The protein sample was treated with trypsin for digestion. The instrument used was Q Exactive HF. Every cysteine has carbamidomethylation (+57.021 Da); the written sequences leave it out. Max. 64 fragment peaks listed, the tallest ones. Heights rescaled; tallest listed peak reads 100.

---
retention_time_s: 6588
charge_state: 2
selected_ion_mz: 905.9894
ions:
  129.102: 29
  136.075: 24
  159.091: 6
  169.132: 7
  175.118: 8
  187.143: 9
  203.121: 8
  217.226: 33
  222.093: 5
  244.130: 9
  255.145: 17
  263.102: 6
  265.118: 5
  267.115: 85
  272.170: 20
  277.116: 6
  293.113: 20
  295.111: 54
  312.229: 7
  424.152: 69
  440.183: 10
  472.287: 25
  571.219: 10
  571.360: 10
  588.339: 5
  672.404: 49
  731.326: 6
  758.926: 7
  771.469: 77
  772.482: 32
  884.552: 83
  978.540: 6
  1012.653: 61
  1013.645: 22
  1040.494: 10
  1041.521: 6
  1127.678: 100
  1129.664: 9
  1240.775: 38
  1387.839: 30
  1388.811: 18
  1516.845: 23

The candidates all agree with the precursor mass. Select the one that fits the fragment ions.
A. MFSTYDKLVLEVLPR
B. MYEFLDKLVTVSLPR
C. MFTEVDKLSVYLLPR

Selected: B, MYEFLDKLVTVSLPR. Matched b and y ions per candidate: 2 for A, 17 for B and 2 for C.

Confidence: 0.99
Ion assignments: immonium Y 136.075 | y1 175.118 | internal DK 244.130 | y2-NH3 255.145 | internal YE-CO 265.118 | a2 267.115 | y2 272.170 | internal EF 277.116 | internal YE 293.113 | b2 295.111 | b3 424.152 | internal YEF 440.183 | y4 472.287 | b4 571.219 | y5 571.360 | y6 672.404 | y13 2+ 758.926 | y7 771.469 | y8 884.552 | y9 1012.653 | b8 1040.494 | y10 1127.678 | y11 1240.775 | y12 1387.839 | y13 1516.845